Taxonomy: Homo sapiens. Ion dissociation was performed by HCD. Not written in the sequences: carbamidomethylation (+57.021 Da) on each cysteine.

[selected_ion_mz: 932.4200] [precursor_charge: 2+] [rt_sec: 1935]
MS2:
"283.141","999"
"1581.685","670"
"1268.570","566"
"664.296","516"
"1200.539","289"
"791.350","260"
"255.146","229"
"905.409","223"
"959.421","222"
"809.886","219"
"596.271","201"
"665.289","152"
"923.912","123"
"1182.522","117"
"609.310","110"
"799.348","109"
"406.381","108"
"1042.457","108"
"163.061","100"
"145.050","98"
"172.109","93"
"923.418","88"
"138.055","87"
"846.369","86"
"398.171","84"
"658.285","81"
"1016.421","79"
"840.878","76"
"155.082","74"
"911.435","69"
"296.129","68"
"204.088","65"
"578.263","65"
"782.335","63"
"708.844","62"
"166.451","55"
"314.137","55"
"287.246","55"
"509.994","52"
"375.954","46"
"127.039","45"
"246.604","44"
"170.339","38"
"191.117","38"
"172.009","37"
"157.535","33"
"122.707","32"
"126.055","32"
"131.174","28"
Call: PGQPSEPEHGPSPGQDTF
P(correct): 90%
PTMs: none
Formula: C80H114N22O30
Source protein: Chitotriosidase-1 (CHIT1, Q13231)
Interpreted peaks: b3 = 283.141; y15 = 1581.685; y12 = 1268.570; y6 = 664.296; b12 = 1200.539; y15++ = 791.350; a3 = 255.146; y9 = 905.409; b9 = 959.421; b6 = 596.271; parent-NH3++ = 923.912; b12-H2O = 1182.522; b16++ = 799.348; y10 = 1042.457; parent-H2O++ = 923.418; y16-H2O++ = 846.369; internal-PGQD = 398.171; b17-H2O++ = 840.878; b2 = 155.082; b6-H2O = 578.263; y15-H2O++ = 782.335; internal-PSE = 314.137